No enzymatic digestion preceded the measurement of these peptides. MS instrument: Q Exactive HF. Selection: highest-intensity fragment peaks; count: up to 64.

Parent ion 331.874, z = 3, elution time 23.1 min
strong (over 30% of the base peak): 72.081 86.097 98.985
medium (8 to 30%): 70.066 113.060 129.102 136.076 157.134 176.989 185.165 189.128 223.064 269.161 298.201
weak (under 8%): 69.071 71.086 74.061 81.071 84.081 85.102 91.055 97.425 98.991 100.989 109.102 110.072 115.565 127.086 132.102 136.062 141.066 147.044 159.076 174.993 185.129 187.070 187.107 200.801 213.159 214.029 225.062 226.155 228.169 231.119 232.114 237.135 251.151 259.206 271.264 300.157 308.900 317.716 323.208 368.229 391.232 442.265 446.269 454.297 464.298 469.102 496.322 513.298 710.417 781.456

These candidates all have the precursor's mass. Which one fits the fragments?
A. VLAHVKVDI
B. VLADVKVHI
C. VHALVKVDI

Select B (VLADVKVHI). b and y ions with a match: 5 for A, 9 for B and 2 for C.

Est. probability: 99%
Marked peaks:
132.10: y(1) +I
269.16: y(2) +H
368.23: y(3) +V
496.32: y(4) +K
298.20: y(5)^2 +V
710.42: y(6) +D
781.46: y(7) +A
391.23: y(7)^2
213.16: b(2) +VL
251.15: y(2)-H2O
185.17: a(2)
157.13: internal-LA-CO
159.08: internal-AD-CO
185.13: internal-LA
187.07: internal-AD
228.17: internal-VK
237.14: internal-VH
300.16: internal-LAD
442.27: internal-DVKV
464.30: internal-VKVH
72.08: Imm-V
84.08: Imm-K-NH3
86.10: Imm-L/I
110.07: Imm-H